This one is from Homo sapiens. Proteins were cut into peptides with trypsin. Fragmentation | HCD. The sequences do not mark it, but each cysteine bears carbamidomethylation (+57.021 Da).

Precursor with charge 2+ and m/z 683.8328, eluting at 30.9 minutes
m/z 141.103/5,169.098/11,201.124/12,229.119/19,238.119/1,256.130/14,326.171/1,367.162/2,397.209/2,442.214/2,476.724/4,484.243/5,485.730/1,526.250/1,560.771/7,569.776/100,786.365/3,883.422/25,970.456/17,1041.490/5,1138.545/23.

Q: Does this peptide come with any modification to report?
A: Modifications to report: none.

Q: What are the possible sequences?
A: VEPASPPYYSEK
Confidence: 0.99
Close rivals: none found

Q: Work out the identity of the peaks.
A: 141.103 -> int(PA-28) | 169.098 -> int(PA) | 201.124 -> a2 | 229.119 -> b2 | 238.119 -> int(PAS-18) | 256.130 -> int(PAS) | 326.171 -> b3 | 397.209 -> b4 | 442.214 -> y7^2+ | 476.724 -> y8-18^2+ | 484.243 -> b5 | 485.730 -> y8^2+ | 526.250 -> y4 | 560.771 -> y10-18^2+ | 569.776 -> y10^2+ | 786.365 -> y6 | 883.422 -> y7 | 970.456 -> y8 | 1041.490 -> y9 | 1138.545 -> y10

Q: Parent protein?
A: Peroxisome proliferator-activated receptor gamma (PPARG, P37231), residues 108 to 119.

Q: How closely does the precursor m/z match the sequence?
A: The theoretical value, m/z 683.8299, yields a relative error of +4.2 ppm.